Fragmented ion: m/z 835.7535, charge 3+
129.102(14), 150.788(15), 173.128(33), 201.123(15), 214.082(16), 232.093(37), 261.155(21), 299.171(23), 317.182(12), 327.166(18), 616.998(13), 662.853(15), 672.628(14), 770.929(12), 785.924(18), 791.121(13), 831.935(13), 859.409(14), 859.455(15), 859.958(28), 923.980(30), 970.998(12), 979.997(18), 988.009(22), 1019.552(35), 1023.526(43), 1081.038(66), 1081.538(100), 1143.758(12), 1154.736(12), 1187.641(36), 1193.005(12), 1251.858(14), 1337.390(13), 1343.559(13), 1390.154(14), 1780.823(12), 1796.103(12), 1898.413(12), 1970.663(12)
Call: SGSIDAQEFFVHPAPLGTNLYNK, probability 99%
Modified residues: none; Precursor mass error: +2.0 ppm; Share of listed intensity explained: 66%; Cleavages seen: 11 of 22; Protein: Protein OSCP1 (CHLRE_17g732100v5, A0A2K3CR17); Protein positions: 217-239; Species: Chlamydomonas reinhardtii; Order not shown by the fragments: S1-S3, F10-V11, P13-A14, P15-Y21, N22-K23
Peaks accounted for: 261.155: y(2)+, 1019.552: y(9)+, 1187.641: y(11)+, 662.853: y(12)++, 785.924: y(14)++, 859.455: y(15)++, 923.980: y(16)++, 988.009: y(17)++, 1023.526: y(18)++, 1081.038: y(19)++, 232.093: b(3)+, 129.102: y(1)-H2O+, 214.082: b(3)-H2O+, 327.166: b(4)-H2O+, 173.128: internal-SI-CO, 201.123: internal-SI, 859.958: y(15)++ isotope, 1081.538: y(19)++ isotope

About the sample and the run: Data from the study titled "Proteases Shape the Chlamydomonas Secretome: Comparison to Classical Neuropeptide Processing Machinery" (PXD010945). Sample organism: Chlamydomonas reinhardtii. Recorded for this sample: material: soluble secretome of mating gametes; extract: SDS-PAGE gel slice, tryptic digest. enzyme=trypsin. Analysis was carried out on Orbitrap Fusion.